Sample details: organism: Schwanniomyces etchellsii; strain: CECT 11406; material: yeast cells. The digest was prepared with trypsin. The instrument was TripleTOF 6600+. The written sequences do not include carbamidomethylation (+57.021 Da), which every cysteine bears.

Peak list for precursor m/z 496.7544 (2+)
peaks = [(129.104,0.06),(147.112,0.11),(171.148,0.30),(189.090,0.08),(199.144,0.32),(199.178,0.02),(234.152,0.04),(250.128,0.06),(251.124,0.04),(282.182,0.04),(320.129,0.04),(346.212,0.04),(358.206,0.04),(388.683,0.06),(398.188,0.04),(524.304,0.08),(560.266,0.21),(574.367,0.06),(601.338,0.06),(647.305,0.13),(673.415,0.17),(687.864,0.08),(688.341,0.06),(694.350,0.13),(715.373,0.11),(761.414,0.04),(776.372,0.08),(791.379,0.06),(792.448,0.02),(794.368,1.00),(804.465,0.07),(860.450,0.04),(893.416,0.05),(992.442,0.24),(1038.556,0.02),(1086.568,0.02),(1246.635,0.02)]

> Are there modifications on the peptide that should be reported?
None to report.

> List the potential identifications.
VVFSPDNSK
Confidence: 90%

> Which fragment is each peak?
147.112 [y(1)], 171.148 [a(2)], 199.144 [b(2)], 346.212 [b(3)], 388.683 [y(7)-H2O^2], 560.266 [y(5)], 647.305 [y(6)], 794.368 [y(7)]

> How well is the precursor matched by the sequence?
The expected m/z is 496.7560, making the error -3.2 ppm.

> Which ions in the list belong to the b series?
b2 and b3.